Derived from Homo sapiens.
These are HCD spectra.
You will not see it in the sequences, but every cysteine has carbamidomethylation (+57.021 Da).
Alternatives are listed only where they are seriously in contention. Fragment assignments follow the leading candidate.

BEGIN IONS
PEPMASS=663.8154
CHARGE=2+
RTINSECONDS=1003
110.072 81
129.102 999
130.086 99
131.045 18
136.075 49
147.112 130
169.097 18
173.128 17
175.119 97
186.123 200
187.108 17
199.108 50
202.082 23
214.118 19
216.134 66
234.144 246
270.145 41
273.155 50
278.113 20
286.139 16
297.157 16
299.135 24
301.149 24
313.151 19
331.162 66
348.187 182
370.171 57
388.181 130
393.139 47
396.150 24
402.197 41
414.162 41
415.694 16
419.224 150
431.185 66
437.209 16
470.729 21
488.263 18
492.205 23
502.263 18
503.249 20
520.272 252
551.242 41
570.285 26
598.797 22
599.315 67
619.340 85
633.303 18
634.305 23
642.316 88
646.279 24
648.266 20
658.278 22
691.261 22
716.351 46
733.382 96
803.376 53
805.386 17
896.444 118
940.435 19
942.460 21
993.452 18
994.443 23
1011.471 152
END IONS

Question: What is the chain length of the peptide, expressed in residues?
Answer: The peptide is 12 residues long.

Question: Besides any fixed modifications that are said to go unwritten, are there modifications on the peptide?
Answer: Yes, modified as follows: carbamylation on the N-terminus.

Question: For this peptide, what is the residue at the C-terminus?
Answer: Lysine (K)

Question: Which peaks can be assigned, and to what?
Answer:
y1 147.112
y2 234.144
y3 348.187
y4 419.224
y5 520.272
y6 619.340
y7 733.382
y8 896.444
y9 1011.471
y10²⁺ 570.285
y11²⁺ 598.797
b1 131.045
b4 431.185
y1-H2O 129.102
y1-NH3 130.086
y2-H2O 216.134
y3-NH3 331.162
y4-NH3 402.197
y5-H2O 502.263
y5-NH3 503.249
y7-NH3 716.351
y9-H2O 993.452
y9-NH3 994.443
b3-NH3 299.135
b4-NH3 414.162
b6-NH3 691.261
int. GK 186.123
int. NS 202.082
int. NV 214.118
int. YN 278.113
int. GKD 301.149
int. DYN 393.139
int. DYNV 492.205
imm(Y) 136.075

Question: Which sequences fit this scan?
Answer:
#1 [Carbamyl]-SGKDYNVTANSK [confident]

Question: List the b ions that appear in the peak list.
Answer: b1 and b4.

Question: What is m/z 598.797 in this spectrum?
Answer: The signal at m/z 598.797 corresponds to y11²⁺, namely the last 11 residues (GKDYNVTANSK), charge 2+.

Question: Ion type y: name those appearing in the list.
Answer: y1, y2, y3, y4, y5, y6, y7, y8, y9, y10 and y11.